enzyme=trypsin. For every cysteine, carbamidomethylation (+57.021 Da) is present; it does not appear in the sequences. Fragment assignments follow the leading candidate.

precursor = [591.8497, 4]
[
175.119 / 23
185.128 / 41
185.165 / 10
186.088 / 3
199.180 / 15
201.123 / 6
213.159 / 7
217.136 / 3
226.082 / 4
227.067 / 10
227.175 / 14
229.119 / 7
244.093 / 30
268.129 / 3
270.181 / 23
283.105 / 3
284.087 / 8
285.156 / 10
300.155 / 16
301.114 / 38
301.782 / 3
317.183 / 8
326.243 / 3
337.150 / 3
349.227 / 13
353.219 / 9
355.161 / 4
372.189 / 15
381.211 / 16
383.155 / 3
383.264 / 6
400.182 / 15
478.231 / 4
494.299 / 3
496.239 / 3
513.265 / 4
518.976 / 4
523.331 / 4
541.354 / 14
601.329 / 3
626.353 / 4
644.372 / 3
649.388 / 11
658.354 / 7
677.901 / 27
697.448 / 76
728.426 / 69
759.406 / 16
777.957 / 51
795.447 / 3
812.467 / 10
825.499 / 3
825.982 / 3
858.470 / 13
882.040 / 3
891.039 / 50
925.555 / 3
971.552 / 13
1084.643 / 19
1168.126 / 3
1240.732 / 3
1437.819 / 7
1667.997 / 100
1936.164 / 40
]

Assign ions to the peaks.
y1 = 175.119, b2 = 185.128, internal-VL-28 = 185.165, internal-QG = 186.088, internal-LL-28 = 199.180, internal-VT = 201.123, internal-VL = 213.159, internal-LL = 227.175, internal-LD = 229.119, internal-DQ = 244.093, internal-GVL = 270.181, internal-QGV = 285.156, b3 = 300.155, internal-DQG = 301.114, internal-VLL = 326.243, y6^2+ = 349.227, internal-GVLL = 383.264, internal-DQGV = 400.182, y14^3+ = 518.976, y4 = 541.354, internal-PFKIN(deam) = 601.329, y11^2+ = 649.388, internal-PFKIN(deam)G = 658.354, y12^2+ = 677.901, y6 = 697.448, y13^2+ = 728.426, y14^2+ = 777.957, y7-17 = 795.447, y7 = 812.467, y15-18^2+ = 825.499, y15-17^2+ = 825.982, y16-18^2+ = 882.040, y16^2+ = 891.039, y8 = 925.555, y13-18 = 1437.819, y15 = 1667.997

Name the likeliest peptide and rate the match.
ALDQGVLLVTGPFKIN(deam)GVPLRR [confident]

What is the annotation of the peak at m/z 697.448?
The signal at m/z 697.448 corresponds to y6, namely the last 6 residues (GVPLRR), charge 1+.

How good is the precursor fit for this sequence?
That is an error of +0.3 ppm, since the calculated m/z is 591.8495.

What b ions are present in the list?
b2 and b3.